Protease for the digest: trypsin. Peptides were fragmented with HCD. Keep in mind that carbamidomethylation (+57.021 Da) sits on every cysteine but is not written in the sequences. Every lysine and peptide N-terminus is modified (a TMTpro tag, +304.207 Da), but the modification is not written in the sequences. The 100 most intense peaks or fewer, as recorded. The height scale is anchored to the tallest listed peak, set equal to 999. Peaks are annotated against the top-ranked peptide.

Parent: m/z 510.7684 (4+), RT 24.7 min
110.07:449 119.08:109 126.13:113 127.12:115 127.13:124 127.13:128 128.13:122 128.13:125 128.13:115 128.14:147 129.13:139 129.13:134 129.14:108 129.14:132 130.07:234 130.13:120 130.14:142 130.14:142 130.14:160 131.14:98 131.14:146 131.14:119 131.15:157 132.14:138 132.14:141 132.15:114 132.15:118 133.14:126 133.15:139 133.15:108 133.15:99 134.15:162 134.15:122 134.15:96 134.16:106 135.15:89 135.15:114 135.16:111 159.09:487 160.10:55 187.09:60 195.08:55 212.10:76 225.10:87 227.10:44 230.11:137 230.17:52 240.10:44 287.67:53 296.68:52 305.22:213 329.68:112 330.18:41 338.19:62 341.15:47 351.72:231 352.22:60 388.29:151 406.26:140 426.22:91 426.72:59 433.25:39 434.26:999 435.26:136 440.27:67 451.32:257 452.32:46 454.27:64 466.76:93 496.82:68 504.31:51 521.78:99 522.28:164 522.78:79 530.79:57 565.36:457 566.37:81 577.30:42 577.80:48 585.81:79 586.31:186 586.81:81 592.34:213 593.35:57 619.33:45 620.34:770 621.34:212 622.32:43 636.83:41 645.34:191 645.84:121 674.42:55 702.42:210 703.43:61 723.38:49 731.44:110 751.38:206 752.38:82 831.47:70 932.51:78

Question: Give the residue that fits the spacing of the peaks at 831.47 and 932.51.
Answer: With a residue mass of 101.05, threonine (T) matches the gap of 101.04.

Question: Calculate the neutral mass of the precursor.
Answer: Mass (neutral) 2039.044 Da, computed as (m/z − 1.00728) × 4.

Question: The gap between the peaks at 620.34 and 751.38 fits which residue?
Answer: Gap of 131.04 observed, consistent with residue mass 131.04 for methionine (M).

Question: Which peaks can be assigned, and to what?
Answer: immonium H at 110.07; tag reporter at 126.13; tag reporter at 127.12; tag reporter at 127.13; tag reporter at 127.13; tag reporter at 128.13; tag reporter at 128.13; tag reporter at 128.13; tag reporter at 128.14; tag reporter at 129.13; tag reporter at 129.13; tag reporter at 129.14; tag reporter at 129.14; tag reporter at 130.13; tag reporter at 130.14; tag reporter at 130.14; tag reporter at 130.14; tag reporter at 131.14; tag reporter at 131.14; tag reporter at 131.14; tag reporter at 131.15; tag reporter at 132.14; tag reporter at 132.14; tag reporter at 132.15; tag reporter at 132.15; tag reporter at 133.14; tag reporter at 133.15; tag reporter at 133.15; tag reporter at 133.15; tag reporter at 134.15; tag reporter at 134.15; tag reporter at 134.15; tag reporter at 134.16; tag reporter at 135.15; tag reporter at 135.15; tag reporter at 135.16; immonium W at 159.09; immonium W+i at 160.10; internal TQ-H2O at 212.10; internal TQ at 230.11; tag ion at 305.22; y3²⁺ at 351.72; y3²⁺+i at 352.22; a1 at 406.26; b1 at 434.26; b1+i at 435.26; y1 at 451.32; y1+i at 452.32; y5²⁺ at 466.76; y6-H2O²⁺ at 521.78; y6-NH3²⁺ at 522.28; y6-NH3²⁺+i at 522.78; y6²⁺ at 530.79; y2 at 565.36; y2+i at 566.37; y7-H2O²⁺ at 585.81; y7-NH3²⁺ at 586.31; y7-NH3²⁺+i at 586.81; a2 at 592.34; a2+i at 593.35; b2 at 620.34; b2+i at 621.34; y8-NH3²⁺ at 636.83; y8²⁺ at 645.34; y8²⁺+i at 645.84; y3 at 702.42; y3+i at 703.43; a3 at 723.38; b3 at 751.38; b3+i at 752.38; y4 at 831.47; y5 at 932.51

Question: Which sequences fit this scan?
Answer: EWMTQQTEHNK - 0.99

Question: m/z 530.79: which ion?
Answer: The annotation at m/z 530.79 is y6²⁺, which stands for the last 6 residues (QTEHNK), charge 2+.